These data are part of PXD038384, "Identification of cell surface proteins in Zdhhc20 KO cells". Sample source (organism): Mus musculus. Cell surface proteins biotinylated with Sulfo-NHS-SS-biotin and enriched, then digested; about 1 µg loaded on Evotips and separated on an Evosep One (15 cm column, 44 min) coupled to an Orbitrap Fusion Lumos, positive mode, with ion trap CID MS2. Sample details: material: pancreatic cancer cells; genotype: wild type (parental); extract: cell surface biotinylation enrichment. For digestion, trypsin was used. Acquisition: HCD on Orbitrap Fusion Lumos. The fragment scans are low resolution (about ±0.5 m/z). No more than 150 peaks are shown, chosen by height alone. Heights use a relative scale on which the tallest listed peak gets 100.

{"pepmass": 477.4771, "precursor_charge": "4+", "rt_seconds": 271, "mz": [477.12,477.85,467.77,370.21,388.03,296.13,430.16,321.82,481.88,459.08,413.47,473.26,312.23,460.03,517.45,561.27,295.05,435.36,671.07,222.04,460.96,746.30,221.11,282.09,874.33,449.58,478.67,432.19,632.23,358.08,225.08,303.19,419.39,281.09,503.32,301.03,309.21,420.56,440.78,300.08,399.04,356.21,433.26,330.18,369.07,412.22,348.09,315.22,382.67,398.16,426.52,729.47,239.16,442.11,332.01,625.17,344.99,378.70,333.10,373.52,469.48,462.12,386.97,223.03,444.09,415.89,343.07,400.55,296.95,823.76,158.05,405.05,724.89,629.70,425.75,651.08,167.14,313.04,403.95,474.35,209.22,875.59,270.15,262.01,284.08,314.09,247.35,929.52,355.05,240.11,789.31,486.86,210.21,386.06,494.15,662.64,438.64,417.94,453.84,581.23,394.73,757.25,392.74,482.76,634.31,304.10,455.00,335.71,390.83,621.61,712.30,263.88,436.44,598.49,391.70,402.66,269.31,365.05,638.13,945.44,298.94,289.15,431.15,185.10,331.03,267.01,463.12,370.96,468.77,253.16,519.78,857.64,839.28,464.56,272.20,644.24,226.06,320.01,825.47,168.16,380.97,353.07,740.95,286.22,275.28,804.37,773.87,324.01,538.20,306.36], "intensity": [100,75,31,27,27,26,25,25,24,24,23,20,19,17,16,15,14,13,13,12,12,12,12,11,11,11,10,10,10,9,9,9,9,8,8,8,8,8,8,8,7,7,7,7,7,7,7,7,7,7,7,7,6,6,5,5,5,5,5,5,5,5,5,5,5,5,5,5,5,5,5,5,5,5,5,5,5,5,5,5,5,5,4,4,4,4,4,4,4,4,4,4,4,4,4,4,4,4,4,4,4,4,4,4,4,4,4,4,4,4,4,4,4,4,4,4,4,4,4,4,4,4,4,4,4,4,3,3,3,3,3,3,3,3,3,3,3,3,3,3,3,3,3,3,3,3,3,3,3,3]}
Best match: RSVSHGSNHAQNAEEQR (confidence 0.99)
Monoisotopic mass: 1905.8790 Da
Backbone bonds with an ion: 11 of 16
From protein: Protein PRRC2C (Prrc2c, Q3TLH4)
Position in protein: 898-914
Residues the ladder does not order: R1-V3, G6-N8, Q16-R17
Assignments:
m/z 303.19: y2
m/z 343.07: b3
m/z 388.03: b11^3
m/z 413.47: b8^2
m/z 430.16: b4
m/z 431.15: b4 13C
m/z 432.19: y3
m/z 481.88: b9^2
m/z 517.45: b10^2
m/z 561.27: y4
m/z 632.23: y5
m/z 671.07: y12^2
m/z 746.30: y6
m/z 874.33: y7
m/z 945.44: y8